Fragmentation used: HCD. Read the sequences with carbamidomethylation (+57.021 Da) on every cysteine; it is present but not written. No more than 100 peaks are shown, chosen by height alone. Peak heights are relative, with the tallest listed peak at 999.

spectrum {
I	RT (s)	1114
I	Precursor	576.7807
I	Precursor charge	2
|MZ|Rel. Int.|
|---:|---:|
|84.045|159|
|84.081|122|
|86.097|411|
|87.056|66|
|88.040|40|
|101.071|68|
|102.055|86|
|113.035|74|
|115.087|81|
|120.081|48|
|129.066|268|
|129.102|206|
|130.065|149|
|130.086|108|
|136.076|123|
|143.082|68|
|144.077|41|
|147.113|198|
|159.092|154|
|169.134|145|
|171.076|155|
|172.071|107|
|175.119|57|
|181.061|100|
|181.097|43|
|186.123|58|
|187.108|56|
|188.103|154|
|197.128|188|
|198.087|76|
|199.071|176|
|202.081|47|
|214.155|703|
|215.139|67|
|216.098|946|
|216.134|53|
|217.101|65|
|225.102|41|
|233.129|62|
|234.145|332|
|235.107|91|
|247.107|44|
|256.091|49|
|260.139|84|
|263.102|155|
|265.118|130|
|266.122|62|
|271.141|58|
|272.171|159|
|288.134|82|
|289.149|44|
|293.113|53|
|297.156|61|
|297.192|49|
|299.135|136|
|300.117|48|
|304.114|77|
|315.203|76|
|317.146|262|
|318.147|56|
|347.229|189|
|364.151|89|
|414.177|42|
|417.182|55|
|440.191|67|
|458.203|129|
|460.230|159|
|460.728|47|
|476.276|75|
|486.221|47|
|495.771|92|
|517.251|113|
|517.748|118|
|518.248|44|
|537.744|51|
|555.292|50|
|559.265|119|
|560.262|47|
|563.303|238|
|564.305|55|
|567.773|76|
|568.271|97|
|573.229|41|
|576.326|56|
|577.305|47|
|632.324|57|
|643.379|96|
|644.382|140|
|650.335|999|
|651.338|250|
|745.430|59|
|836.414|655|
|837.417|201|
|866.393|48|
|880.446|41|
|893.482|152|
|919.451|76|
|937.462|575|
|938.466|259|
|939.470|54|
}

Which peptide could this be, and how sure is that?
TNTWSSELSK (0.99)

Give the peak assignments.
y1 = 147.113, y2 = 234.145, y3 = 347.229, y4 = 476.276, y5 = 563.303, y6 = 650.335, y7 = 836.414, y8 = 937.462, b2 = 216.098, b3 = 317.146, y1-H2O = 129.102, y1-NH3 = 130.086, y2-H2O = 216.134, y6-H2O = 632.324, y8-H2O = 919.451, y8-H2O++ = 460.230, y9-H2O++ = 517.251, y9-NH3++ = 517.748, b2-H2O = 198.087, b2-NH3 = 199.071, b3-H2O = 299.135, b3-NH3 = 300.117, b5-NH3 = 573.229, a2 = 188.103, a3 = 289.149, precursor-H2O++ = 567.773, precursor-NH3++ = 568.271, int. TW-CO = 260.139, int. TW = 288.134, int. SSE = 304.114, immonium E-H2O = 84.045, immonium K-NH3 = 84.081, immonium L/I = 86.097, immonium N = 87.056, immonium E = 102.055, immonium W = 159.092, b2 13C = 217.101, b3 13C = 318.147, y8-H2O++ 13C = 460.728, y9-NH3++ 13C = 518.248, y5 13C = 564.305, y6 13C = 651.338, y7 13C = 837.417, y8 13C = 938.466, y8 13C2 = 939.470

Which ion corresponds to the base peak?
Ion: y6. m/z: 650.335. Corresponds to the last 6 residues (SSELSK), charge 1+.

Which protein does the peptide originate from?
UDP-glucose 6-dehydrogenase (UGDH, O60701), residues 211 to 220.